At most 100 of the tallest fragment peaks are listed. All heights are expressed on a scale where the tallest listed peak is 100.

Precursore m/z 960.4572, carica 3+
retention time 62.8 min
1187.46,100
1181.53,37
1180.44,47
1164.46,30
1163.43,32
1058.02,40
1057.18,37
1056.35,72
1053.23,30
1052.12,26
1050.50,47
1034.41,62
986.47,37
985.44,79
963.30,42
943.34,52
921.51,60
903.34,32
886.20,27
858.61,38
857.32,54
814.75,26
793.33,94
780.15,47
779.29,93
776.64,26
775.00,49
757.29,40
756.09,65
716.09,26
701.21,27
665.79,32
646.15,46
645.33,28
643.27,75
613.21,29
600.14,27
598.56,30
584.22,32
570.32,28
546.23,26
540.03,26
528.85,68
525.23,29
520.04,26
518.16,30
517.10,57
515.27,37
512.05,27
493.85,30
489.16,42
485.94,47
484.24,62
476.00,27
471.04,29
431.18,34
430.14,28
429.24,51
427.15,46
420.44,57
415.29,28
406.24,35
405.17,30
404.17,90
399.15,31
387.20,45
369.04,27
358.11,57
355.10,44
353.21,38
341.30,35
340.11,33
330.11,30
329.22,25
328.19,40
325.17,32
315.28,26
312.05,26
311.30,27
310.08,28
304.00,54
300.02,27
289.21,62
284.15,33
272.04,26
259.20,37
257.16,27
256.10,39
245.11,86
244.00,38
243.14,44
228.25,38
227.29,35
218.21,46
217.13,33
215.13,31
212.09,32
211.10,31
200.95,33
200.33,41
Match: RLEEDLTQAMGDEIDELQFELDAAK (0.99)
Mods: none; Intensity explained: 29%; Bonds covered: 15 of 24
What each peak is: y2 = 218.21, y3-NH3 = 272.04, y3 = 289.21, b3 = 399.15, y4 = 404.17, y4 M+1 = 405.17, b7^2 = 429.24, y5 = 517.10, b9^2 = 528.85, b5 = 643.27, y6 = 646.15, y7 = 793.33, b7 = 857.32, y8 = 921.51, b8 = 985.44, b8 M+1 = 986.47, y9 = 1034.41, b9 = 1056.35, b9 M+1 = 1057.18, y10 = 1163.43, b10 = 1187.46

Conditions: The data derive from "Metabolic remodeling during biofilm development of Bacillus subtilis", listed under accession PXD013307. Sample species: Bacillus subtilis subsp. subtilis NCIB 3610 = ATCC 6051 = DSM 10. Sample conditions: strain: NCIB 3610; material: pellicle biofilm cells; time: 32 h. Proteins were cut into peptides with trypsin. The experiment used HCD for fragmentation. Fragments were measured at unit resolution, so match them within 0.5 m/z.